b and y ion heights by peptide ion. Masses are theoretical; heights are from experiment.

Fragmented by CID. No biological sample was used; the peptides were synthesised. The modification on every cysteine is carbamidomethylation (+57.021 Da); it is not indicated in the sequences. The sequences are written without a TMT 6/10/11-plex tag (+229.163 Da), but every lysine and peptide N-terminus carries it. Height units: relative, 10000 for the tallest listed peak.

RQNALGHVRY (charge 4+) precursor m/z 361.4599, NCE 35
182.081|816 y1
193.639|612 b1(2+)
248.810|204 y6(3+)
257.669|408 b2(2+)
287.658|1837 y4(2+)
310.503|408 y8(3+)
314.690|816 b3(2+)
316.169|2041 y5(2+)
336.196|3674 b7(3+)
338.182|2041 y2
350.209|6733 b4(2+)
353.189|2856 y9(3+)
372.711|408 y6(2+)
386.271|204 b1
406.751|1837 b5(2+)
408.230|816 y7(2+)
421.253|816 b9(3+)
435.261|10000 b6(2+)
437.251|6938 y3
465.251|204 y8(2+)
503.791|2245 b7(2+)
553.325|204 b8(2+)
574.310|204 y4
631.331|408 y5

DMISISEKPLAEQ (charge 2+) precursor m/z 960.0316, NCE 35
345.197|1600 b1
457.779|200 y6(2+)
476.238|1600 b2
557.293|500 y5
589.322|2200 b3
676.354|1700 b4
681.889|4199 b8(2+)
730.415|1100 b9(2+)
786.957|3899 b10(2+)
787.937|500 y12(2+)
789.438|1400 b5
822.476|4199 b11(2+)
876.470|800 b6
886.997|10000 b12(2+)
914.551|2900 y6
1005.512|1400 b7
1043.593|900 y7
1130.625|2000 y8
1243.710|1000 y9
1330.742|1700 y10
1362.770|1700 b8
1443.826|400 y11
1572.907|100 b10
1574.866|800 y12
1643.944|200 b11

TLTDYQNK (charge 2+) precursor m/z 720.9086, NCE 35
331.218|1100 b1
376.276|2600 y1
444.302|1300 b2
490.319|1400 y2
545.350|1200 b3
555.803|200 y7(2+)
618.377|2000 y3
660.377|10000 b4
781.441|10000 y4
823.440|1100 b5
896.468|1600 y5
951.498|1200 b6
997.515|2700 y6
1065.541|1300 b7
1110.599|1600 y7

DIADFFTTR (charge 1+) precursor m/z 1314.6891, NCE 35
458.281|100 b2
524.283|100 y4
529.318|200 b3
644.345|1400 b4
671.351|6699 y5
786.378|300 y6
791.414|700 b5
857.415|200 y7
938.482|900 b6
970.499|10000 y8
1039.530|600 b7
1140.578|800 b8

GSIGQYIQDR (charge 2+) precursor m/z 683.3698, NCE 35
287.192|1200 b1
290.146|300 y2
347.680|200 y5(2+)
374.224|2900 b2
418.204|1200 y3
487.308|3401 b3
496.762|300 y8(2+)
531.289|900 y4
544.329|1700 b4
672.388|4900 b5
694.352|1100 y5
822.410|600 y6
835.451|7998 b6
879.432|5698 y7
948.535|5298 b7
992.516|1700 y8
1076.594|1700 b8
1079.548|1700 y9
1191.621|10000 b9

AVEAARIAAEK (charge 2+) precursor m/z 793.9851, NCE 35
301.207|2700 b1
376.276|6001 y1
400.276|2400 b2
414.250|400 b6(2+)
458.793|300 y6(2+)
470.793|200 b7(2+)
494.311|400 y7(2+)
505.318|2000 y2
506.311|700 b8(2+)
529.318|10000 b3
541.830|800 b9(2+)
576.355|2600 y3
594.351|500 y9(2+)
600.355|2400 b4
606.351|2200 b10(2+)
643.885|900 y10(2+)
647.393|3899 y4
671.393|2000 b5
760.477|4900 y5
827.494|3000 b6
916.578|1000 y6
940.578|900 b7
987.615|1400 y7
1011.615|2000 b8
1058.652|3899 y8
1082.652|1500 b9
1187.695|2500 y9
1211.695|6802 b10
1286.763|2200 y10

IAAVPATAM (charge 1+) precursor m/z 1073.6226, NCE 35
343.254|700 b1
414.291|1899 b2
485.328|4800 b3
490.233|500 y5
584.397|10000 b4
589.301|100 y6
681.450|200 b5
752.487|800 b6
853.534|1400 b7
924.572|1600 b8

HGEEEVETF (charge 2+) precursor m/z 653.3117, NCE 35
267.134|900 y2
341.672|200 b4(2+)
367.229|200 b1
396.177|300 y3
406.193|1600 b5(2+)
455.727|2100 b6(2+)
495.245|200 y4
520.248|6401 b7(2+)
553.293|400 b3
570.772|10000 b8(2+)
624.288|300 y5
682.336|300 b4
811.378|1400 b5
910.447|2700 b6
1039.489|2800 b7

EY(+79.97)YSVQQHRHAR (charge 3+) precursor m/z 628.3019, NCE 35
246.156|300 y2
270.162|400 y4(2+)
338.691|500 y5(2+)
359.213|300 b1
383.215|1200 y3
402.720|200 y6(2+)
466.750|1100 y7(2+)
516.284|1200 y8(2+)
539.316|400 y4
559.800|600 y9(2+)
602.242|10000 b2
641.332|300 y10(2+)
672.795|400 b8(2+)
676.375|200 y5
750.845|800 b9(2+)
762.846|600 y11(2+)
765.306|400 b3
804.434|100 y6
819.375|1200 b10(2+)
852.338|300 b4
854.893|2200 b11(2+)
932.492|100 y7
951.406|400 b5
1031.561|900 y8
1079.465|400 b6
1207.523|200 b7
1344.582|100 b8